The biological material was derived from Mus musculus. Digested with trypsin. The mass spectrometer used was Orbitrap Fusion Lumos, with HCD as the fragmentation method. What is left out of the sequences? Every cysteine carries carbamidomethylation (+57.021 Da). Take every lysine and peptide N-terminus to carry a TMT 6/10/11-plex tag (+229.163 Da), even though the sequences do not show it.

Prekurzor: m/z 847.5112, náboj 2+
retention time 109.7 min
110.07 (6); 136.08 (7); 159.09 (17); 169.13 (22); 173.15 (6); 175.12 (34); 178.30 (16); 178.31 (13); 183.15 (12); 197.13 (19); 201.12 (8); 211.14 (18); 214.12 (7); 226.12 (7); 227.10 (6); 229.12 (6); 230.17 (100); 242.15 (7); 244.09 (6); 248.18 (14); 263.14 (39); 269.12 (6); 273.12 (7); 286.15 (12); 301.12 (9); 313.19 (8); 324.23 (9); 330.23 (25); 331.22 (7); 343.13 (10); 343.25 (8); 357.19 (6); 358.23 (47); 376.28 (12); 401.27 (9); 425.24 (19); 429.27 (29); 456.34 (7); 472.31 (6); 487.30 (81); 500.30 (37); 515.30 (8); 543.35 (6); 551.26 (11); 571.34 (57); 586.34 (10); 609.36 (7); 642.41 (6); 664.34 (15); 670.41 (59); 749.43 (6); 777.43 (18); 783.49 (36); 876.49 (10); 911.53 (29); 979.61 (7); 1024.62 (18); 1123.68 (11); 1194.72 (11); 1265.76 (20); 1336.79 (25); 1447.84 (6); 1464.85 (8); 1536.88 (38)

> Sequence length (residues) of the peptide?
The peptide has 14 residues.

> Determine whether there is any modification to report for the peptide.
No, there is none to report.

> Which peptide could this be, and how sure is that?
QAAAVLPVLDLAQR
Conf.: 0.99

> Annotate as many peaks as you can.
169.13,internal PV-CO
175.12,y1
183.15,internal LP-CO
197.13,internal PV
201.12,internal LD-CO
211.14,internal LP
214.12,internal AAA
229.12,internal LD
230.17,tag ion
242.15,internal AAV
286.15,y2-NH3
313.19,internal LAQ
330.23,a1
357.19,y3-NH3
358.23,b1
401.27,a2
425.24,internal PVLD
429.27,b2
472.31,a3
487.30,y4
500.30,b3
543.35,a4
571.34,b4
609.36,internal PVLDLA
642.41,a5
670.41,b5
783.49,b6
911.53,y8
979.61,b8
1024.62,y9
1123.68,y10
1194.72,y11
1265.76,y12
1336.79,y13

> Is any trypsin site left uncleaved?
Zero.

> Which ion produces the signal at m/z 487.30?
The identity of the m/z 487.30 peak is y4: the last 4 residues (LAQR), charge 1+.

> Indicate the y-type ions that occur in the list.
y1, y4, y8, y9, y10, y11, y12 and y13.